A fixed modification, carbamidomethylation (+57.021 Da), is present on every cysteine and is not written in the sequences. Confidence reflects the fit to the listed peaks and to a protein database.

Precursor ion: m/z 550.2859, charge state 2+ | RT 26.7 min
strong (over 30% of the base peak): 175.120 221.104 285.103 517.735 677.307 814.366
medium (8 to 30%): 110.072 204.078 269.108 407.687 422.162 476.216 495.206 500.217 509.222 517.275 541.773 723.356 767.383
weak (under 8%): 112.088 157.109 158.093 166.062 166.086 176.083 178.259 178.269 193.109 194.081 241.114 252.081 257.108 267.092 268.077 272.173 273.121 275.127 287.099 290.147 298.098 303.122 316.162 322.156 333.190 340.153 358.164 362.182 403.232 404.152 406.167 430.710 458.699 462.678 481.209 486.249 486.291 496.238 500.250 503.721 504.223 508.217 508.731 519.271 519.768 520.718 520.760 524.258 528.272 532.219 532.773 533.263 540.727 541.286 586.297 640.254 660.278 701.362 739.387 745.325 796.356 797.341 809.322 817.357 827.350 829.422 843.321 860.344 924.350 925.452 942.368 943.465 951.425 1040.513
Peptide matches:
#1 RNQAAPEGTR, fairly confident, 90%
Monoisotopic mass: 1098.5530 Da
Bonds covered: 6 of 9
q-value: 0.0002
Source protein: Oxidoreductase protein (mocA, Q2K6N8)
Residues: 226-235
Observed mass: 1098.557 Da
Residues whose order the peaks leave open: P6-E7, G8-T9
Fragment assignments:
m/z 112.088: Imm-R-NH3
m/z 157.109: y1-H2O
m/z 158.093: y1-NH3
m/z 175.120: y1
m/z 316.162: y3-NH3
m/z 333.190: y3
m/z 524.258: b5-NH3
m/z 541.286: b5
m/z 541.773: p-NH3²⁺
m/z 701.362: y7
m/z 739.387: a7
m/z 767.383: b7
m/z 829.422: y8
m/z 925.452: b9
m/z 943.465: y9

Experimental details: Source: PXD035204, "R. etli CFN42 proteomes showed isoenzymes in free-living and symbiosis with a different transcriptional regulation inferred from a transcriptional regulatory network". In terms of species, the sample is from Rhizobium etli CFN 42. Conditions of this sample: strain: CFN42; material: bacteroids from root nodules; setting: symbiosis with Phaseolus vulgaris; time: 18 days post-inoculation. The digestion used trypsin. Precursors were fragmented using HCD; instrument: LTQ.